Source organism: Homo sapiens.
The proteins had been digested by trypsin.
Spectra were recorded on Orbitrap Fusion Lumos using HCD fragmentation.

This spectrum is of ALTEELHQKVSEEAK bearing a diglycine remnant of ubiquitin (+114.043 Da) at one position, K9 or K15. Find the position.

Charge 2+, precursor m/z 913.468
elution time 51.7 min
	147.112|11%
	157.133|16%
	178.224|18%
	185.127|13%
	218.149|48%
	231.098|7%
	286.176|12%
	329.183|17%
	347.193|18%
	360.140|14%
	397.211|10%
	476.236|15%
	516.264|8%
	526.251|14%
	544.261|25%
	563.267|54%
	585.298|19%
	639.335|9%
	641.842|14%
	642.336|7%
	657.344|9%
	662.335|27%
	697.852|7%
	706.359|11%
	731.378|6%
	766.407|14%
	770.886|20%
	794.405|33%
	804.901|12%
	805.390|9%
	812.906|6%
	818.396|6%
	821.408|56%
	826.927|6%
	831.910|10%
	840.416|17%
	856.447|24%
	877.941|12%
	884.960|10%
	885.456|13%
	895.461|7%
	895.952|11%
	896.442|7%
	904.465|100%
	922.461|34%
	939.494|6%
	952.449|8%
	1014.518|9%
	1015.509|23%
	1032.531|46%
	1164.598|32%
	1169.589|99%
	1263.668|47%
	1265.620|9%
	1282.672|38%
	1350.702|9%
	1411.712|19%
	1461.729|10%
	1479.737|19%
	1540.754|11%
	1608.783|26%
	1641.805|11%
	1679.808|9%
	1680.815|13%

The modification is on K9: ALTEELHQK(gg)VSEEAK. K9 accounts for y2 at 218.149, y5 at 563.267 and b10 at 1263.668, which K15 cannot do.

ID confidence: 99%
Fragment matches: [(147.112, "y1"), (157.133, "a2"), (185.127, "b2"), (218.149, "y2"), (231.098, "int TE"), (286.176, "b3"), (329.183, "y3-H2O"), (347.193, "y3"), (360.140, "int TEE"), (397.211, "b4-H2O"), (476.236, "y4"), (516.264, "a5"), (526.251, "b5-H2O"), (544.261, "b5"), (563.267, "y5"), (585.298, "y9^2"), (639.335, "b6-H2O"), (641.842, "y10^2"), (657.344, "b6"), (662.335, "y6"), (697.852, "y11-NH3^2"), (706.359, "y11^2"), (731.378, "b12-H2O^2"), (766.407, "a7"), (770.886, "y12^2"), (794.405, "b7"), (804.901, "b13^2"), (821.408, "y13^2"), (831.910, "b14-NH3^2"), (840.416, "b14^2"), (877.941, "y14^2"), (904.465, "y7"), (922.461, "b8"), (1014.518, "y8-H2O"), (1015.509, "y8-NH3"), (1032.531, "y8"), (1164.598, "b9"), (1169.589, "y9"), (1263.668, "b10"), (1282.672, "y10"), (1350.702, "b11"), (1411.712, "y11"), (1461.729, "b12-H2O"), (1479.737, "b12"), (1540.754, "y12"), (1608.783, "b13"), (1641.805, "y13"), (1679.808, "b14"), (1680.815, "b14 13C")]